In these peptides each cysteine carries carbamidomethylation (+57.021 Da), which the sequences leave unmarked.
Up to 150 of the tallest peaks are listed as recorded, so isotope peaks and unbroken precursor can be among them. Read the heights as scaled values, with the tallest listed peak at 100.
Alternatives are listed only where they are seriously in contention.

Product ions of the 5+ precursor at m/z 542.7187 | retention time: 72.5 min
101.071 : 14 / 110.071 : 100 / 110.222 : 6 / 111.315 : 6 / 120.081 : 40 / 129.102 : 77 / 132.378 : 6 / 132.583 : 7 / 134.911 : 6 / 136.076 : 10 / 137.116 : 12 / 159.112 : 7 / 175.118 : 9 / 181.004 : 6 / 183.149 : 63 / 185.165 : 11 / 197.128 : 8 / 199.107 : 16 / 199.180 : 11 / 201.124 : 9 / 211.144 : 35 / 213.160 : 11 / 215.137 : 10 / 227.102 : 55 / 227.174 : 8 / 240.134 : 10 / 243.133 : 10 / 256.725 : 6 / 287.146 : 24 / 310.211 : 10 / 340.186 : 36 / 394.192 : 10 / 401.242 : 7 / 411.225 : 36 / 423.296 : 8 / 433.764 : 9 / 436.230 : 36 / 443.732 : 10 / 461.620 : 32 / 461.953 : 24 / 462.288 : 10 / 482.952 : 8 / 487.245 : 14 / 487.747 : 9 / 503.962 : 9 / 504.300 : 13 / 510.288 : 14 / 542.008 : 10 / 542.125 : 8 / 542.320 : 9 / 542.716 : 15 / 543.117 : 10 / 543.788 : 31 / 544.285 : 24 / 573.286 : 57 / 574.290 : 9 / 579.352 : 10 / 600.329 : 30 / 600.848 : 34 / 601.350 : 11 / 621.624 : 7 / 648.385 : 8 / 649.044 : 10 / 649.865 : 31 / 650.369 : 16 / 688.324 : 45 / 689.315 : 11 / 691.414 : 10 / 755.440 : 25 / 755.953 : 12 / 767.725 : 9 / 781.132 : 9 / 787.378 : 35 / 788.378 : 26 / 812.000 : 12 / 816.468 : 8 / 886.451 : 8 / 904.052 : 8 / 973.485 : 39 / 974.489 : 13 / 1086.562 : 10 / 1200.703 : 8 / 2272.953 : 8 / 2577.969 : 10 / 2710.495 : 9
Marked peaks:
101.071 → imm Q
110.071 → imm H
120.081 → imm F
175.118 → y1
183.149 → int PL-CO
185.165 → int LV-CO
199.107 → a2
199.180 → int LL-CO
201.124 → int LS
211.144 → int PL
213.160 → int LV
215.137 → int EL-CO
227.102 → b2
227.174 → int LL
243.133 → int EL
287.146 → y4²⁺
310.211 → int PLV
340.186 → b3
394.192 → y6²⁺
411.225 → b4
423.296 → int PLVL
436.230 → y3
443.732 → y7²⁺
487.245 → y8²⁺
487.747 → y8²⁺+i
510.288 → b5
573.286 → y4
574.290 → y4+i
600.329 → y10²⁺
600.848 → b11²⁺
601.350 → b11²⁺+i
648.385 → y17³⁺
649.865 → y11²⁺
650.369 → y11²⁺+i
688.324 → y5
787.378 → y6
788.378 → y6+i
812.000 → b15²⁺
886.451 → y7
973.485 → y8
974.489 → y8+i
1086.562 → y9
1200.703 → b11
Candidates:
1. PELAVQKVVVHPLVLLSVVDHFNR selected as M+1 - 90%
PTMs: none | Chemical formula: C126H206N34O32 | Theoretical neutral mass: 2707.5537 Da | Explained intensity: 65% | Bond coverage: 16 of 23 | Protein's organism: Homo sapiens | Precursor neutral mass: 2708.557 Da (M+1 peak)

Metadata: The sample was obtained from Homo sapiens. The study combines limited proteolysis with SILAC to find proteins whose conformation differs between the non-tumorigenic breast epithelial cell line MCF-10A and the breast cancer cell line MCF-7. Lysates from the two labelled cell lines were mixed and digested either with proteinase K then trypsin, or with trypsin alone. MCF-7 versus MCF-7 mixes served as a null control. Sample details: material: cell lysate; method: SILAC, Q Exactive; silac pair: MCF-10A vs MCF-7. Enzyme: trypsin. Fragmentation: HCD.